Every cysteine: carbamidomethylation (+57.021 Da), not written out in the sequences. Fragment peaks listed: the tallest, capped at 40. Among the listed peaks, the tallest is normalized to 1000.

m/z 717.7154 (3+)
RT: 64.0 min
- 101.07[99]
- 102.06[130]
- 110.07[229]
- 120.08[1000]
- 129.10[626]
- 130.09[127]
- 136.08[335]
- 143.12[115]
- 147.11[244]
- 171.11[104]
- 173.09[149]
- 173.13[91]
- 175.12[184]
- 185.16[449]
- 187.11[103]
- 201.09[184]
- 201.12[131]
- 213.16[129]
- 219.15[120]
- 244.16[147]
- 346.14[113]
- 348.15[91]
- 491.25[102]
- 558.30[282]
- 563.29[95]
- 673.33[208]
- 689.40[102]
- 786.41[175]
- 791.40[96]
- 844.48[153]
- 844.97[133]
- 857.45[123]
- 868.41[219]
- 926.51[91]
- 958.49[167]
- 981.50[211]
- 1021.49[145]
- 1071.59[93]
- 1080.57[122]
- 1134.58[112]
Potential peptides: {"EREPDLQLVLTALDGGTPAR": "highly likely"}
Modifications: none | Formula: C92H155N27O32 | Calculated mass: 2150.1331 Da | Backbone bonds with an ion: 9 of 19 | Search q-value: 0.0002
Fragment assignments: 101.07 -> immonium Q, 102.06 -> a1, 175.12 -> y1, 491.25 -> b8²⁺, 558.30 -> y6, 673.33 -> y7, 786.41 -> y8, 857.45 -> y9, 868.41 -> b7, 958.49 -> y10, 981.50 -> b8, 1071.59 -> y11, 1080.57 -> b9

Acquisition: Proteins were proteolysed with trypsin. MS used: Q Exactive HF-X.